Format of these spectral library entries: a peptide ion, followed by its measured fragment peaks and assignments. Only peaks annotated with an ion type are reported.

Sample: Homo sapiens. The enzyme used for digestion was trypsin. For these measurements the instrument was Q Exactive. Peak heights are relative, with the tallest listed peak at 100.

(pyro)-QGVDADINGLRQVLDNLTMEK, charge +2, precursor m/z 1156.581
129.102 [42] [y1-H2O]; 147.113 [49] [y1]; 240.135 [28] [a3]; 258.145 [40] [y2-H2O]; 276.155 [36] [y2]
383.156 [34] [b4]; 407.197 [53] [y3]; 454.194 [31] [b5]; 508.243 [71] [y4]; 569.221 [44] [b6]
735.373 [64] [y6]; 872.479 [91] [y15^2+]; 902.966 [36] [b17^2+]; 965.506 [98] [y17^2+]; 1147.572 [100] [prec-H2O^2+]
1349.683 [42] [b13]; 1462.767 [53] [b14]; 1577.798 [96] [b15]
How sure: 99%

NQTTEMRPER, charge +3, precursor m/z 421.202
112.085 [11] [immonium R-NH3]; 175.120 [36] [y1]; 185.092 [12] [int TT-H2O]; 203.103 [9] [int TT]; 243.108 [10] [b2]
279.161 [10] [y4^2+]; 344.680 [100] [y5^2+]; 400.197 [18] [y6-H2O^2+]; 401.214 [39] [y3]; 409.205 [64] [y6^2+]
459.727 [84] [y7^2+]; 501.245 [10] [y8-H2O^2+]; 510.250 [100] [y8^2+]; 540.285 [9] [y4-NH3]; 565.767 [25] [y9-NH3^2+]
574.279 [12] [y9^2+]; 671.329 [16] [y5-NH3]; 800.370 [12] [y6-NH3]
How sure: 99%

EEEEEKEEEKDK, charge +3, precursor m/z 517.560
102.056 [100] [a1]; 147.110 [52] [y1]; 231.098 [32] [a2]; 241.084 [96] [b2-H2O]; 262.140 [36] [y2]
370.129 [16] [b3-H2O]; 390.234 [15] [y3]; 453.233 [27] [y7^2+]; 508.749 [40] [y8-H2O^2+]; 511.560 [32] [prec-H2O^3+]
573.270 [60] [y9-H2O^2+]; 582.276 [29] [y9^2+]; 637.791 [65] [y10-H2O^2+]; 646.796 [48] [y10^2+]; 648.324 [19] [y5]
702.307 [20] [y11-H2O^2+]; 759.350 [13] [y6-H2O]; 777.368 [33] [y6]; 905.454 [12] [y7]
How sure: 99%

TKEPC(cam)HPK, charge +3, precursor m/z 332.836
110.072 [47] [immonium H]; 129.103 [100] [y1-H2O]; 133.044 [8] [immonium C(cam)]; 147.113 [16] [y1]; 244.166 [58] [y2]
319.658 [19] [y5^2+]; 326.831 [8] [prec-H2O^3+]; 359.194 [6] [b3]; 375.174 [27] [y6-H2O^2+]; 381.224 [9] [y3]
395.151 [10] [int PC(cam)H]; 448.227 [11] [y7^2+]; 541.256 [13] [y4]; 638.308 [26] [y5]
How sure: 99%

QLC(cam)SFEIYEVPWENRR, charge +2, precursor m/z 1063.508
101.072 [2] [a1]; 120.081 [7] [immonium F]; 133.043 [2] [immonium C(cam)]; 136.076 [3] [immonium Y]; 175.120 [9] [y1]
197.129 [2] [int VP]; 214.155 [5] [a2]; 242.150 [3] [b2]; 445.263 [4] [y3]; 681.358 [6] [y10^2+]
765.325 [3] [b6]; 819.409 [2] [y12^2+]; 840.410 [11] [y6-NH3]; 857.439 [5] [y6]; 862.919 [3] [y13^2+]
1055.000 [100] [prec-NH3^2+]; 1085.536 [3] [y8]; 1231.581 [6] [y9-NH3]; 1361.679 [3] [y10]
How sure: 99%